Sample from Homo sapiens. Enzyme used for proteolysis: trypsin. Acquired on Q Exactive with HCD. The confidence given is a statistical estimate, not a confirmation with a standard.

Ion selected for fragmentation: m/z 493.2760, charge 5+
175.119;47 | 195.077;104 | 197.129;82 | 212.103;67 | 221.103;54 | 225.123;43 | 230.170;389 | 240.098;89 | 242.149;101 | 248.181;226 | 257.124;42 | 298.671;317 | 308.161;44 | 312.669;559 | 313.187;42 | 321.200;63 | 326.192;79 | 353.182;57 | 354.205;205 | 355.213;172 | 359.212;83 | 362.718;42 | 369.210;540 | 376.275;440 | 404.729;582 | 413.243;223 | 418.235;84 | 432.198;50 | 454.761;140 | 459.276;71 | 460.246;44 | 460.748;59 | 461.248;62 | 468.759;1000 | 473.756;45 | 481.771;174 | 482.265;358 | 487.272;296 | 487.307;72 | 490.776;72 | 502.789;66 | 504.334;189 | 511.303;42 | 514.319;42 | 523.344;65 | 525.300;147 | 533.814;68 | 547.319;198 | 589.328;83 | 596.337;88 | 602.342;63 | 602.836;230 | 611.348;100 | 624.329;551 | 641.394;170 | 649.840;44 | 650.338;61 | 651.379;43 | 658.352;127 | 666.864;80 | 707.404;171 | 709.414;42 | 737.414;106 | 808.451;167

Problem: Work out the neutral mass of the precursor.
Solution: 2461.344 Da. Working: subtract the proton mass 1.00728 from the m/z, then multiply by 5.

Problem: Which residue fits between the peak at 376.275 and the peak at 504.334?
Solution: With a residue mass of 128.059, glutamine (Q) matches the gap of 128.059.

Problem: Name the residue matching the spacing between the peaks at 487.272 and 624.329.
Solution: Between the peaks lies a gap of 137.057, matching histidine (H), for which the residue mass is 137.059.

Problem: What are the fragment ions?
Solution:
| m/z | ion |
|---|---|
| 230.17 | tag ion |
| 242.15 | internal QL |
| 257.12 | internal QQ |
| 312.67 | b3^2+ |
| 313.19 | internal LAQ |
| 321.20 | y3^2+ |
| 359.21 | b1 |
| 369.21 | b4^2+ |
| 376.28 | y1 |
| 404.73 | b5^2+ |
| 459.28 | a2 |
| 460.25 | b6-NH3^2+ |
| 468.76 | b6^2+ |
| 487.27 | b2 |
| 487.31 | y2-NH3 |
| 504.33 | y2 |
| 525.30 | b7^2+ |
| 589.33 | b8^2+ |
| 596.34 | a3 |
| 624.33 | b3 |
| 641.39 | y3 |
| 709.41 | a4 |
| 737.41 | b4 |
| 808.45 | b5 |

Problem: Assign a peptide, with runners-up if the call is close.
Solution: [TMT6plex]-EQHLAQLQQLQQM[Oxidation]HQK[TMT6plex], probability 90%

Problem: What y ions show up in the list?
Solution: y1, y2 and y3.

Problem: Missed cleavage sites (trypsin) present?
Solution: None were missed.